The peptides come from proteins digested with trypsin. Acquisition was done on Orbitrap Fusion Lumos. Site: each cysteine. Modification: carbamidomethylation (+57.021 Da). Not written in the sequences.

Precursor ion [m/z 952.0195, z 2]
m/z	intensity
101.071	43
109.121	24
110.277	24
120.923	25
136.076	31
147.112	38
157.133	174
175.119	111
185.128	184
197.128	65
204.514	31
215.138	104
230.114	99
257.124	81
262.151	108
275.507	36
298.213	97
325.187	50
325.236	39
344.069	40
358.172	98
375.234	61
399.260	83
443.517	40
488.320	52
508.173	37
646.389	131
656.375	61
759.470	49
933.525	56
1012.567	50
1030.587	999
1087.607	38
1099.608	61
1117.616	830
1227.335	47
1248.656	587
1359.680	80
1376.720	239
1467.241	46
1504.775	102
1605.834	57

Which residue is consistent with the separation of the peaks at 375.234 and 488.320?
Spacing 113.086 -> leucine or isoleucine (L/I), residue mass 113.084.

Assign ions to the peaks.
1030.587,y10
1117.616,y11
1248.656,y12
1376.720,y13
185.128,b2
157.133,a2
646.389,y6
175.119,y1
262.151,y2
215.138,internal LT
1504.775,y14
230.114,internal TQ
358.172,internal TQQ
298.213,b3
399.260,b4
257.124,internal QQ
1359.680,y13-NH3
197.128,internal LT-H2O
1099.608,y11-H2O
375.234,y3
1605.834,y15
933.525,y9
488.320,y4
1012.567,y10-H2O
759.470,y7
101.071,imm(Q)

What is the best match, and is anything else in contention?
{"AILTQQMSPSSLSALLSR": 0.99}